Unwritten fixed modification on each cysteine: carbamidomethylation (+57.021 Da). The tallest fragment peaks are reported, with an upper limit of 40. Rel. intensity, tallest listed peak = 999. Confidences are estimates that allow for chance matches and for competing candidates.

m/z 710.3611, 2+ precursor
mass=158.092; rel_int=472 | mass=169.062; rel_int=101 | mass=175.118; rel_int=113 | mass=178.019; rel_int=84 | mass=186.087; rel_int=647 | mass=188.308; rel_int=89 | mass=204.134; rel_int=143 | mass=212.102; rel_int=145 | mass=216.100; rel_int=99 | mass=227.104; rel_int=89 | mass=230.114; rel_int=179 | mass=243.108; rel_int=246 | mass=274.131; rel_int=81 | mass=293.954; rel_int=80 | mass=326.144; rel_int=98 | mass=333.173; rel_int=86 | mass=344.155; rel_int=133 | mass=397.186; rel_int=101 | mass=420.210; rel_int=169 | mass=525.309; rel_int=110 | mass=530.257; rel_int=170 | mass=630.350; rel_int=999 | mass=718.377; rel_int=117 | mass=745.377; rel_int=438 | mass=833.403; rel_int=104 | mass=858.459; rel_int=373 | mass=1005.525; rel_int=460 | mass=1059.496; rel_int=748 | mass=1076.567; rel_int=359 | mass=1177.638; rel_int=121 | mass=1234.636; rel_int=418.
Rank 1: NAGTAFLDPLSEGK 0.99
PTMs: none
Calculated monoisotopic mass: 1418.7042 Da
Mass error: +2.5 ppm
Bond coverage: 10 of 13
Observed mass: 1418.708 Da
Annotated peaks: 204.134 y2 +GK, 333.173 y3 +E, 420.210 y4 +S, 630.350 y6 +PL, 745.377 y7 +D, 858.459 y8 +L, 1005.525 y9 +F, 1076.567 y10 +A, 1234.636 y12 +GT, 186.087 b2 +NA, 243.108 b3 +G, 344.155 b4 +T, 169.062 b2-17, 326.144 b4-18, 397.186 b5-18, 158.092 a2, 212.102 internal AGT-18, 230.114 internal AGT

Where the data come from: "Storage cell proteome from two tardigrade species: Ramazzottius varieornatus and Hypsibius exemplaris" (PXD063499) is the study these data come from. The study's record names Ramazzottius varieornatus and Hypsibius exemplaris. Sample details: material: storage cells; treatment: starved 48 h. Cleavage enzyme: trypsin. The instrument in this experiment was Orbitrap Exploris 480; ions were fragmented by HCD.